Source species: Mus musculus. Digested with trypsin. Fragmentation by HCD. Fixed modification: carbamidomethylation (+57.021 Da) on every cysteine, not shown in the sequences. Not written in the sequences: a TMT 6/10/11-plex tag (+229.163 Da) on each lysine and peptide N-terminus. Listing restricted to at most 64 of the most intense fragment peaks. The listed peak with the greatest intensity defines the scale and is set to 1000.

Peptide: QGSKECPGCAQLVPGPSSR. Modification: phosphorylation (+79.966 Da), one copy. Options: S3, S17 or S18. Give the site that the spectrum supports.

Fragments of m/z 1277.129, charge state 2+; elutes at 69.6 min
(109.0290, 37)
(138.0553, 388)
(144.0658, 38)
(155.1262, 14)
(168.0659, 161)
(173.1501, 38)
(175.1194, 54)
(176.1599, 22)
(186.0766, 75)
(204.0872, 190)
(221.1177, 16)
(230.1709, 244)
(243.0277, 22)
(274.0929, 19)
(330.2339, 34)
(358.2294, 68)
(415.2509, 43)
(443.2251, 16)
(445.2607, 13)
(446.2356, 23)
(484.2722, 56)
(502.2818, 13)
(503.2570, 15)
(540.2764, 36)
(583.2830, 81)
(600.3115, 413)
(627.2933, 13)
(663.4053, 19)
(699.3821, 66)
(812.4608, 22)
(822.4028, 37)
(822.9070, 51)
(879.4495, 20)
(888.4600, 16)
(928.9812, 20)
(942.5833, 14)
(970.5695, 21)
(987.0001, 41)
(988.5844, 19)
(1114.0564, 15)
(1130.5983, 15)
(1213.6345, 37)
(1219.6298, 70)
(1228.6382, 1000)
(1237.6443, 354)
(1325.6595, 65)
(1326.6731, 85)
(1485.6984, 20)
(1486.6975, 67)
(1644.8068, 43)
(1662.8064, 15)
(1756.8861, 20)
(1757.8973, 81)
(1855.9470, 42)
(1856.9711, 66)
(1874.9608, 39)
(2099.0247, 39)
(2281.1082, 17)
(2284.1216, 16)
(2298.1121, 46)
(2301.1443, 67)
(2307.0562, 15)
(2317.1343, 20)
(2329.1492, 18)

Result: site S3, QGS(ph)KECPGCAQLVPGPSSR. The site that agrees with y6 at 600.3115, y7 at 699.3821 and y13 at 1325.6595 is S3 and not S17. Localization to S3 is in line with y6 at 600.3115, y7 at 699.3821 and y13 at 1325.6595; localization to S18 is not.

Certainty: 0.99
Peak labels: 175.1194 [y1], 230.1709 [whole tag], 330.2339 [a1], 358.2294 [b1], 415.2509 [b2], 446.2356 [y4], 484.2722 [b3-98], 503.2570 [y5], 583.2830 [y6-17], 600.3115 [y6], 627.2933 [internal-PGCAQL], 699.3821 [y7], 812.4608 [y8], 822.4028 [b11-98^2+], 822.9070 [b11-98^2+ iso1], 970.5695 [b5-98], 1130.5983 [b6-98], 1325.6595 [y13], 1326.6731 [y13 iso1], 1485.6984 [y14], 1756.8861 [b12-98], 1855.9470 [b13-98]